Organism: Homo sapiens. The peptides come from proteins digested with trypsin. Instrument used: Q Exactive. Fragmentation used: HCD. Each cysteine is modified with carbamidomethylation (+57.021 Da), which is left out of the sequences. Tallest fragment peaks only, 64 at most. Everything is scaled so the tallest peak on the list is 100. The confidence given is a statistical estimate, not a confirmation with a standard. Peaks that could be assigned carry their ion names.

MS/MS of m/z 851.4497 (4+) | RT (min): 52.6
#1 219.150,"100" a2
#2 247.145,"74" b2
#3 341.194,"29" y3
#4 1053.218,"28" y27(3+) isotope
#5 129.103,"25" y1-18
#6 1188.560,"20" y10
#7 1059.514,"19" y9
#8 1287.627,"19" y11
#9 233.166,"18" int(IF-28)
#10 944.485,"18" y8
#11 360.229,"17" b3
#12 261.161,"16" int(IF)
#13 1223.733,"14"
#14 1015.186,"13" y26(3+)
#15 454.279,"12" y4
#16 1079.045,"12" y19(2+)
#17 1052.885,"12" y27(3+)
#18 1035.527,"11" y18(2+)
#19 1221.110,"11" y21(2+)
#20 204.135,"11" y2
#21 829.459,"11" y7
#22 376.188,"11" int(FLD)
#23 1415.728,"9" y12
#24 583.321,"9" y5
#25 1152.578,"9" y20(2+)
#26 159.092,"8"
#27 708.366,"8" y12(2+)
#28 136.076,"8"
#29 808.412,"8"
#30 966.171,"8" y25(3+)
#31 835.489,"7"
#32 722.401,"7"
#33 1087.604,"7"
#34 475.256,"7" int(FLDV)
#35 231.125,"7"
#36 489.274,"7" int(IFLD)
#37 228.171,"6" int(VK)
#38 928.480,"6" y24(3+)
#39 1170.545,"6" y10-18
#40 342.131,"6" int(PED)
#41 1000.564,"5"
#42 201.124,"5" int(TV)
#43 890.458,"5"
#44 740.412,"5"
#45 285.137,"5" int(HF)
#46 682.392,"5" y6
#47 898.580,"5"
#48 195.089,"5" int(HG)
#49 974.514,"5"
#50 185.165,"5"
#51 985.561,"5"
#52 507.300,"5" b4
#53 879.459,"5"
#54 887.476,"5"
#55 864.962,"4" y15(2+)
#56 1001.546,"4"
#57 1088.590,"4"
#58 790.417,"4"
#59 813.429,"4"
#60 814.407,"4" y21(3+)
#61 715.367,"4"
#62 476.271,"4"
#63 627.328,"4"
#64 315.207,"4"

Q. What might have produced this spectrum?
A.
#1 FVIFLDVKHFSPEDLTVKVQ(+0.98)DDFVEIHGK 99%

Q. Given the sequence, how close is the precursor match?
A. The theoretical m/z is 851.4460, which gives an error of +4.4 ppm.

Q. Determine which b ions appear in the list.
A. b2, b3 and b4.

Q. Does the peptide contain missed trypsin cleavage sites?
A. The chain stayed uncut after K8 and K18, which makes 2.